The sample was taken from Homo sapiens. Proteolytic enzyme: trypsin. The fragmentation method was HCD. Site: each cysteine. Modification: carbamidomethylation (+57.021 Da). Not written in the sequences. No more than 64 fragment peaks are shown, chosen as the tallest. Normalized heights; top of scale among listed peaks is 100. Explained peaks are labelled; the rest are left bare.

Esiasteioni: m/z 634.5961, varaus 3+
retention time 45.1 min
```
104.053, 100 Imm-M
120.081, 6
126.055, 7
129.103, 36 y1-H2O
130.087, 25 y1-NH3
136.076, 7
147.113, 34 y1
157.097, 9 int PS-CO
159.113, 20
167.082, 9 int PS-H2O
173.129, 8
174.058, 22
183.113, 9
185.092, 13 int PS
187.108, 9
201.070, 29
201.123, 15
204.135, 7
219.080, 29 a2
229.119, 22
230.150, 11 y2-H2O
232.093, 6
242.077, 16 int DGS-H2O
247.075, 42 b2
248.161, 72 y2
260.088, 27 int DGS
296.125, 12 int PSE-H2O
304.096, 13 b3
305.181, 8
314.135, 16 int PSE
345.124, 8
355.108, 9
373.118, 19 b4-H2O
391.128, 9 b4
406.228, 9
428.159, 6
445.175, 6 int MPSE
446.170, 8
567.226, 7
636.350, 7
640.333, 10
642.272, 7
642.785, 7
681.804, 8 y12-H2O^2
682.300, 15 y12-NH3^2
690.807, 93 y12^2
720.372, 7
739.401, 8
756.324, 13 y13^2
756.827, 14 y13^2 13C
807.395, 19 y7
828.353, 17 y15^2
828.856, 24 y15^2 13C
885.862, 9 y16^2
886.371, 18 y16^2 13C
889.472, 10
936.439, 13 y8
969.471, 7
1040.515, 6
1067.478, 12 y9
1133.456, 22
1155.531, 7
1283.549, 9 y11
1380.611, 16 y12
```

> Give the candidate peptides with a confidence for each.
#1 MDGSMPSEMESSRNDTK 99%

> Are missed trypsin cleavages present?
1, on the C-terminal side of R13.

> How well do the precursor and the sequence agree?
Using the theoretical m/z of 634.5940, one obtains an error of +3.3 ppm.